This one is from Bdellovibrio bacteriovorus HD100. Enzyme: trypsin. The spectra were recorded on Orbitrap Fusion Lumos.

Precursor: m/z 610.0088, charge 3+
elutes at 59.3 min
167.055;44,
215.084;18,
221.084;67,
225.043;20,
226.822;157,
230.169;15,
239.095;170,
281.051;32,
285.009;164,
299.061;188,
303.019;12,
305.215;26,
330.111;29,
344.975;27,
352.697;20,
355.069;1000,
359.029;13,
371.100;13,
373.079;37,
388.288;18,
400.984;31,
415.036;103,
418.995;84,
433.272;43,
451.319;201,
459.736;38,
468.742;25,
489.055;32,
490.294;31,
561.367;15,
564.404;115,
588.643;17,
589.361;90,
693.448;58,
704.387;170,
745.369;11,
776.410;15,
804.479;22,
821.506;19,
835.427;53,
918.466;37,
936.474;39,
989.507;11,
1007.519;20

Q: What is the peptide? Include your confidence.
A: (+304.21)-QGVDMTAQELK(+304.21)
Estimated probability: 0.99

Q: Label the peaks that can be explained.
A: 305.215 cleaved tag, 433.272 b1, 451.319 y1, 490.294 b2, 561.367 a3, 564.404 y2, 589.361 b3, 693.448 y3, 704.387 b4, 804.479 y4-17, 821.506 y4, 835.427 b5, 918.466 b6-18, 936.474 b6, 989.507 b7-18, 1007.519 b7

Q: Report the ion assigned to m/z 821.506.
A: m/z 821.506 = y4; the last 4 residues (QELK), charge 1+.

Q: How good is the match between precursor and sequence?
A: The error is -0.6 ppm relative to the theoretical m/z of 610.0092.